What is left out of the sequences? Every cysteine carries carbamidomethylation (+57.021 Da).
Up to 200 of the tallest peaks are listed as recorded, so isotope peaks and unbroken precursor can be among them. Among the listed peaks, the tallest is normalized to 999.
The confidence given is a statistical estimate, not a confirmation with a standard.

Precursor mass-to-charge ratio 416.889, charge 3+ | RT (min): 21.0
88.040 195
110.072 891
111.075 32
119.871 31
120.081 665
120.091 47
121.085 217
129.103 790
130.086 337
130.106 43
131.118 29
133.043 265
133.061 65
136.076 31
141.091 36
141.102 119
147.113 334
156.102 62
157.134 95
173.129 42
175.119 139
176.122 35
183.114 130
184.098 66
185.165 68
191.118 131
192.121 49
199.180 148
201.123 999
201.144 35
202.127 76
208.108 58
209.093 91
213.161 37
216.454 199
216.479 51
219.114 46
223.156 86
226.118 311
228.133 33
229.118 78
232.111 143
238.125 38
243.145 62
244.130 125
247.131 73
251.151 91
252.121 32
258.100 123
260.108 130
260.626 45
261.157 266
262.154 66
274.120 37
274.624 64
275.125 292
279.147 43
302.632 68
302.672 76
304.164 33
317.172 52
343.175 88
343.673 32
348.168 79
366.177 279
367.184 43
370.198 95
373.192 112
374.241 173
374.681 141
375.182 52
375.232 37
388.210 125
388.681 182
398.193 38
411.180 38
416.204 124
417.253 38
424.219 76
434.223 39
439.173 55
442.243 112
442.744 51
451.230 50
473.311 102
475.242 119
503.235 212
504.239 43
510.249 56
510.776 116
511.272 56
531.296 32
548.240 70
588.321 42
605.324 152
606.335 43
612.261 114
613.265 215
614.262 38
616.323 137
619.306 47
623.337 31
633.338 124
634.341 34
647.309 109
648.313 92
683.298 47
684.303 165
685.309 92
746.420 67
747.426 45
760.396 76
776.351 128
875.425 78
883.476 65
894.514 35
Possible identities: {"DLHHICVLNK": "99%"}
Modified residues: only the fixed ones
Theoretical neutral mass: 1247.6445 Da
Share of listed intensity explained: 59%
Protein match: Hypoxanthine phosphoribosyltransferase (EmuJ_000758800, A0A068YCV1)
Residues: 250-259
Species: Echinococcus multilocularis
Stretches of unproven order: D1-L2
Fragment matches: a1 = 88.04, imm(H) = 110.07, imm(H) M+1 = 111.08, y1-H2O = 129.10, y1-NH3 = 130.09, y1-H2O M+1 = 130.11, imm(C(cam)) = 133.04, y1 = 147.11, internal-VL-CO = 185.17, a2 = 201.12, a2 M+1 = 202.13, internal-VL = 213.16, internal-LH-CO = 223.16, internal-LN = 228.13, b2 = 229.12, internal-CV-CO = 232.11, y2-H2O = 243.15, y2-NH3 = 244.13, internal-HH-CO = 247.13, internal-LH = 251.15, b4^2 = 252.12, internal-CV = 260.11, y2 = 261.16, internal-IC = 274.12, internal-HH = 275.13, y5^2 = 317.17, b3-H2O = 348.17, b3 = 366.18, b3 M+1 = 367.18, internal-ICV = 373.19, y3 = 374.24, internal-LHH = 388.21, b6^2 = 388.68, internal-HIC = 411.18, y7^2 = 442.24, y7^2 M+1 = 442.74, y4 = 473.31, a4 = 475.24, b4 = 503.24, b4 M+1 = 504.24, internal-HICV = 510.25, y8^2 = 510.78, internal-HHIC = 548.24, a5 = 588.32, b5 = 616.32, y5 = 633.34, y5 M+1 = 634.34, y6 = 746.42, y6 M+1 = 747.43, b6 = 776.35, b7 = 875.43, y7 = 883.48

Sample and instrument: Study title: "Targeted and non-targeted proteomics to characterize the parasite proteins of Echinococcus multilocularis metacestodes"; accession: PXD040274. Material from Echinococcus multilocularis was analysed. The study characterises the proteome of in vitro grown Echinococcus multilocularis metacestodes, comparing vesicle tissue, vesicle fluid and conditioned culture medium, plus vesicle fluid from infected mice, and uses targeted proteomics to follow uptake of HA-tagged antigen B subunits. Protein cleavage by trypsin. MS2 fragmentation method: HCD.